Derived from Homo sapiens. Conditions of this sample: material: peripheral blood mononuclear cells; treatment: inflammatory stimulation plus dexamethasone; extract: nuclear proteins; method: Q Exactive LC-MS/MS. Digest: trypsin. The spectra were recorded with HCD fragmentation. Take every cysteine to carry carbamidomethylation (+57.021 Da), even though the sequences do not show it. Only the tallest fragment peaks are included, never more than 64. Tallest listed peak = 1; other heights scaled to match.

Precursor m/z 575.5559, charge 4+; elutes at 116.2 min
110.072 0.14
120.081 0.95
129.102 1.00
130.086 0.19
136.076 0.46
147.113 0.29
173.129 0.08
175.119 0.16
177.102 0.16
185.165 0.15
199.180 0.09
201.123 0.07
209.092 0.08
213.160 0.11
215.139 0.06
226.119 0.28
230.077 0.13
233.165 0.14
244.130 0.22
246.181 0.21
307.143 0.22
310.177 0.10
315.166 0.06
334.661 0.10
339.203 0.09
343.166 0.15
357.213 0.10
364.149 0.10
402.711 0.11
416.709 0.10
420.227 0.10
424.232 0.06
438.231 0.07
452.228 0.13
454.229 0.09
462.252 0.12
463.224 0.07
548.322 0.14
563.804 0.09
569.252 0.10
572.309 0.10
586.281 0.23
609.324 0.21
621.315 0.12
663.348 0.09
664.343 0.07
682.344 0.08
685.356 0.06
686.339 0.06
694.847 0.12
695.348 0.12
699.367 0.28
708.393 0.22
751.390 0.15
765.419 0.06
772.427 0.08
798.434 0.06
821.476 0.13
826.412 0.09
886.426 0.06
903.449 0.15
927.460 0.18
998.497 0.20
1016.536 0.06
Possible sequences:
1. DKLN[Deamidated]NLVLFDKATYDKLCK, low
2. DKLNN[Deamidated]LVLFDKATYDKLCK, low
Identified fragments, assuming the first: 147.113 [y1] | 307.143 [y2] | 420.227 [y3] | 548.322 [y4] | 663.348 [y5] | 826.412 [y6] | 927.460 [y7] | 998.497 [y8] | 563.804 [y9^2] | 621.315 [y10^2] | 694.847 [y11^2] | 751.390 [y12^2] | 244.130 [b2] | 357.213 [b3] | 586.281 [b5] | 699.367 [b6] | 798.434 [b7] | 129.102 [y1-18] | 130.086 [y1-17] | 686.339 [y11-17^2] | 226.119 [b2-18] | 339.203 [b3-18] | 454.229 [b4-18] | 569.252 [b5-17] | 682.344 [b6-17] | 185.165 [int LV-28] | 213.160 [int LV] | 230.077 [int N[Deamidated]N] | 315.166 [int DKA] | 120.081 [Imm-F] | 136.076 [Imm-Y] | 695.348 [y11^2 iso1]